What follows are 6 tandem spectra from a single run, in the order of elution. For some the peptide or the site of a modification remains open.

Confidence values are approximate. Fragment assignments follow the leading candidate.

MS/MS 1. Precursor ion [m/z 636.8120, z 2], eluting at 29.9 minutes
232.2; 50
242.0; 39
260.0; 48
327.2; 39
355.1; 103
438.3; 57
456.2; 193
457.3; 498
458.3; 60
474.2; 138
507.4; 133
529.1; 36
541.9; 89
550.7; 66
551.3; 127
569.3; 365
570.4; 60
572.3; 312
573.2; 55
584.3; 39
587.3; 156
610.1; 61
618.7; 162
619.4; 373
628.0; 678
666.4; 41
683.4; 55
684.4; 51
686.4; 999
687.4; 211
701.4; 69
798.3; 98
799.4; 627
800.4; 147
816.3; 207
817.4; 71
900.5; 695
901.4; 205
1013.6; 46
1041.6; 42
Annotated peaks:
y4 457.3
y5 +D 572.3
y6 +N 686.4
y7 +I 799.4
y8 +T 900.5
y9 +L 1013.6
y9^2+ 507.4
b3 +N(+0.98)GS 260.0
b5 +LT 474.2
b6 +I 587.3
b7 +N 701.4
b8 +D 816.3
b10 +PQ 1041.6
y10-H2O^2+ 541.9
b3-H2O 242.0
b4-H2O 355.1
b5-H2O 456.2
b6-H2O 569.3
b7-H2O 683.4
b8-H2O 798.3
p-H2O^2+ 628.0
y4 iso1 458.3
b6-H2O iso1 570.4
y5 iso1 573.2
y6 iso1 687.4
y7 iso1 800.4
b8 iso1 817.4
y8 iso1 901.4
Peptide: N(+0.98)GSLTINDPQGR 98%

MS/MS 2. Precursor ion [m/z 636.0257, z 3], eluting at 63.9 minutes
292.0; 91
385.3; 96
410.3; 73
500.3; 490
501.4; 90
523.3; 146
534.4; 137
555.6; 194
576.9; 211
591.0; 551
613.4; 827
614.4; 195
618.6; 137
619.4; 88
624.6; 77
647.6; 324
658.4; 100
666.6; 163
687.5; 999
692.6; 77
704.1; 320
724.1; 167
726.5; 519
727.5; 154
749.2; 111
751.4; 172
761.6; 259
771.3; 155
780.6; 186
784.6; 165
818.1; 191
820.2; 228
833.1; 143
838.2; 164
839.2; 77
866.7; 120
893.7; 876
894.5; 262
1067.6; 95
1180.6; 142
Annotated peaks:
y3 +LPR 385.3
y4 +D 500.3
y5 +I 613.4
y6 +L 726.5
y12^2+ 692.6
y13^2+ +I 749.2
y14^2+ +A 784.6
y15^2+ +A 820.2
b5 410.3
b6 +I 523.3
b11 1067.6
b11^2+ 534.4
b12 +I 1180.6
b12^2+ 591.0
b13^2+ +L 647.6
b14^2+ +I 704.1
b15^2+ +D 761.6
b16^2+ +L 818.1
b17^2+ +P 866.7
y4 iso1 501.4
y5 iso1 614.4
y6 iso1 727.5
Peptide: GPIAAIKN(+0.98)GDEILIDLPR 90%

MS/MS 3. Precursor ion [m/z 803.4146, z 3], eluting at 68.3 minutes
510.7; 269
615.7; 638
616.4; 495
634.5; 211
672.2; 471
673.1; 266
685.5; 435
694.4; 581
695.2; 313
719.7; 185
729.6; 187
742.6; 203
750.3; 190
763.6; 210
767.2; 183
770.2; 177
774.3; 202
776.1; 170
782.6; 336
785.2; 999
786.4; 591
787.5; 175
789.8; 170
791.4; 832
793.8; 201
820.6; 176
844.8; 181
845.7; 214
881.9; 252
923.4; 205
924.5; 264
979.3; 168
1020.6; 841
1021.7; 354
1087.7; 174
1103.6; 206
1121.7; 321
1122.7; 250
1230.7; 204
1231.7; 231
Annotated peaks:
y7 719.7
y9 +GF 923.4
y10 +P 1020.6
y11 +T 1121.7
y22^3+ 770.2
b13^2+ 694.4
b18^2+ 924.5
b21^2+ +QAQ 1087.7
b13-H2O^2+ 685.5
b19-H2O^2+ 979.3
y10 iso1 1021.7
y11 iso1 1122.7
Peptide: VRSEIMELLGSATPGFGTQAQSK with an M+1 precursor 90%

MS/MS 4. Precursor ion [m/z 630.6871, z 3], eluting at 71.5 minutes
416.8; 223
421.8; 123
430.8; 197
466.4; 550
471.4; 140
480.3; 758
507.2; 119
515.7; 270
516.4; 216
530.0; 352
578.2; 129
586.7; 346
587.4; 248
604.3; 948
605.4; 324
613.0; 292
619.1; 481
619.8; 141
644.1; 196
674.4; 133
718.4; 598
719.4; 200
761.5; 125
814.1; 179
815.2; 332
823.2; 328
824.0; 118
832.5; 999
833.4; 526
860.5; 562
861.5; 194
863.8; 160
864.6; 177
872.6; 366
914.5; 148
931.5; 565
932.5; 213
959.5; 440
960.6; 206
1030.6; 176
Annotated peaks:
y5 604.3
y7 +ID 832.5
y8 +V 931.5
y8^2+ 466.4
b6 718.4
b8 +IQ 959.5
b8^2+ 480.3
b9^2+ +V 530.0
b11^2+ +ID 644.1
b8-H2O^2+ 471.4
y10^2+ or b10^2+ 586.7
y5 iso1 605.4
y7 iso1 833.4
y8 iso1 932.5
b8 iso1 960.6
Peptide: PKHLLEIQVIDNSDIR 75%

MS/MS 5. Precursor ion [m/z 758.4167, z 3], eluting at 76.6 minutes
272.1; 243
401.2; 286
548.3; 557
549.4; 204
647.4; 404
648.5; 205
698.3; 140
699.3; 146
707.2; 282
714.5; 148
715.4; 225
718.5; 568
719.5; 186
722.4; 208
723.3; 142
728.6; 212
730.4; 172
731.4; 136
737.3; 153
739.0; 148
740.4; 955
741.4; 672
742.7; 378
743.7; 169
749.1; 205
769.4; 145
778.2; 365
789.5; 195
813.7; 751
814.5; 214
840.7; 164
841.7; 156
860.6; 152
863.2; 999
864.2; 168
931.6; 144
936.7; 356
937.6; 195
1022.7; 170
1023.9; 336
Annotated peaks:
y2 +PR 272.1
y3 +E 401.2
y4 +F 548.3
y5 +V 647.4
y6 +A 718.5
y7 +A 789.5
y8 +A 860.6
y9 +A 931.6
y20^2+ 1023.9
b7 769.4
b14^2+ 707.2
b15^2+ +A 742.7
b16^2+ +A 778.2
b17^2+ +A 813.7
b18^2+ +V 863.2
b19^2+ +F 936.7
y5 iso1 648.5
y6 iso1 719.5
Peptide: ILQSLDVASLGMLAAAAVFEPR with an M+1 precursor 99%

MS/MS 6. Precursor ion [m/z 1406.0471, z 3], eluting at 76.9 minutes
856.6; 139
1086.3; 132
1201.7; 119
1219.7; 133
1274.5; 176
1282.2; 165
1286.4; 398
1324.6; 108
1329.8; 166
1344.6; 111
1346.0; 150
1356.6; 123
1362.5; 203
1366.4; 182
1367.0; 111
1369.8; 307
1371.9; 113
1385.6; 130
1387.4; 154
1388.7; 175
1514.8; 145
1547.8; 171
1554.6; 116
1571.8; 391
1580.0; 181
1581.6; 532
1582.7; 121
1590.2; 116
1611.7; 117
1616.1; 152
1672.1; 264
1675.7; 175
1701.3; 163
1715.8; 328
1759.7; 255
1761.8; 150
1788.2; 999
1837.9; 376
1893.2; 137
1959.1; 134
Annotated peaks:
y8 856.6
y11 +LYS 1219.7
y16 1837.9
y19^2+ +AYV 1086.3
y27^2+ 1514.8
y28^2+ +N 1571.8
y31^2+ +SNS 1715.8
Peptide: NWNQVGSSNSNATDIDLDLAYVTLKEFLYSPLTLTVGR with an M+1 precursor 25%; NWNQVGSSNSN(+0.98)ATDIDLDLAYVTLKEFLYSPLTLTVGR 20%; NWNQVGSSN(+0.98)SNATDIDLDLAYVTLKEFLYSPLTLTVGR 10%

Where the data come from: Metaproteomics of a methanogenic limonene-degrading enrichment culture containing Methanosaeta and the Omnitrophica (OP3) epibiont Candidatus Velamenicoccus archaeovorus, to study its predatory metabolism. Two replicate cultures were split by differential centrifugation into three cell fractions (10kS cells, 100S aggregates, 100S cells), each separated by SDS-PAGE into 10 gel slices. Conditions of this sample: run type: fraction series; organism: Methanosaeta and Candidatus Velamenicoccus archaeovorus (enrichment culture); material: cells; medium: methanogenic medium with limonene as carbon source; extract: 10 000 S pellet (10kS cells); fraction: gel slice 01. Protease: trypsin. Instrument = LTQ Orbitrap Velos; fragmentation = CID. Fragments were measured at unit resolution, so match them within 0.5 m/z.